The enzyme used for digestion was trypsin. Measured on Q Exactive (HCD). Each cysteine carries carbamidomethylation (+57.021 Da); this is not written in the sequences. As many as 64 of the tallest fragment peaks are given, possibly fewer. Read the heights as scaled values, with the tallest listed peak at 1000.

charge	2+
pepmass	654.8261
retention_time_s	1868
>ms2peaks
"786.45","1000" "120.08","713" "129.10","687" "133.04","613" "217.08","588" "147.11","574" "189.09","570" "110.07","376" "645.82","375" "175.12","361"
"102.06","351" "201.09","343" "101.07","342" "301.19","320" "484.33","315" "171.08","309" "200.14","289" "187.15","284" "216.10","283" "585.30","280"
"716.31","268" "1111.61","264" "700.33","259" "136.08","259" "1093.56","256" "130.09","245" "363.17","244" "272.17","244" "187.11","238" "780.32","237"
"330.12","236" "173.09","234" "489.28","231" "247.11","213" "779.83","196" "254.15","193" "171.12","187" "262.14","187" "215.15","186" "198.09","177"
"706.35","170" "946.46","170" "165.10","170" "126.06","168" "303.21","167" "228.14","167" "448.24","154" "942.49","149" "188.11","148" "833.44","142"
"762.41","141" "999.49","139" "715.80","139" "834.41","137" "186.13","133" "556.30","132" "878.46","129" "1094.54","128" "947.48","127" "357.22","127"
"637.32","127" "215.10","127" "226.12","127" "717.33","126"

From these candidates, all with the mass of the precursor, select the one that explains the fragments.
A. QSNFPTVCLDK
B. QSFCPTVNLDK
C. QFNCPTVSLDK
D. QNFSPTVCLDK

B, peptide QSFCPTVNLDK.

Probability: 0.99
Fragment matches:
a1 101.07
F immonium 120.08
y1-18 129.10
y1-17 130.09
C(cam) immonium 133.04
y1 147.11
a2 188.11
b2-18 198.09
b2 216.10
y2 262.14
b3 363.17
parent-18^2 645.82
y7 786.45
y9 1093.56